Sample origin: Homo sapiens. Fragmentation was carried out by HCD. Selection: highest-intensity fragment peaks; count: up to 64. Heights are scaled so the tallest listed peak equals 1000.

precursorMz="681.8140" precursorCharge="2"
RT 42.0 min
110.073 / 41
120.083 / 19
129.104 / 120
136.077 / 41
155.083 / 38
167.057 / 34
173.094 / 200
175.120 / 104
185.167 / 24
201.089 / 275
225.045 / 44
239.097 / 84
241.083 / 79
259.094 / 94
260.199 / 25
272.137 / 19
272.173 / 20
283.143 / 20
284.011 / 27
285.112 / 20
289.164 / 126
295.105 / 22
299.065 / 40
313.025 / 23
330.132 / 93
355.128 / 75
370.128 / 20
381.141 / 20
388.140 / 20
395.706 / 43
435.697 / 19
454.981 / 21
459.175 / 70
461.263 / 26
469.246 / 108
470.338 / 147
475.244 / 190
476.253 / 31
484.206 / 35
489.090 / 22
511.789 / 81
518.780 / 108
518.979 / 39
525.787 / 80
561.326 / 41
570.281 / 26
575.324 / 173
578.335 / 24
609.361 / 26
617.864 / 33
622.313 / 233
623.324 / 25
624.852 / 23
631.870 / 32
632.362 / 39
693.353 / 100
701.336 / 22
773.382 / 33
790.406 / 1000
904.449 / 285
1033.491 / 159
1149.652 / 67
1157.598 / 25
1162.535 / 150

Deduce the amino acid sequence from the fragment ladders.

Precursor: m/z 681.8140; charge: 2+; neutral mass: 1361.613 Da.

From a start of water plus a proton (19.018), the y ions read from the C-terminal end:
y1 175.120: +156.102 = R
y2 289.164: +114.044 = N
y3 475.244: +186.080 = W
y4 622.313: +147.069 = F
y5 693.353: +71.040 = A
y6 790.406: +97.053 = P
y7 904.449: +114.043 = N
y8 1033.491: +129.042 = E
y9 1162.535: +129.044 = E
From the last y ion up to MH+: 200.09 = tentatively A + E, order unknown

b series, N-terminal residue first, counted from a proton (1.007):
b2 201.089: +200.082 = tentatively A + E, order unknown
b3 330.132: +129.043 = E
b4 459.175: +129.043 = E

Sequence with mass gaps: [gap 200.082]EENPAFWNR.

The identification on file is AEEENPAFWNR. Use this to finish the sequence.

- AE: calculated 200.080, observed 200.082
Total: 1361.600 Da calculated, 1361.613 Da from the precursor.

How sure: very strong, 99%
Peak labels: 120.083 -> F immonium | 173.094 -> a(2) | 175.120 -> y(1) | 201.089 -> b(2) | 241.083 -> internal-EE-H2O | 259.094 -> internal-EE | 272.137 -> y(2)-NH3 | 283.143 -> internal-NPA | 289.164 -> y(2) | 330.132 -> b(3) | 370.128 -> internal-EEE-H2O | 388.140 -> internal-EEE | 395.706 -> y(6)^2 | 459.175 -> b(4) | 475.244 -> y(3) | 622.313 -> y(4) | 693.353 -> y(5) | 773.382 -> y(6)-NH3 | 790.406 -> y(6) | 904.449 -> y(7) | 1033.491 -> y(8) | 1162.535 -> y(9)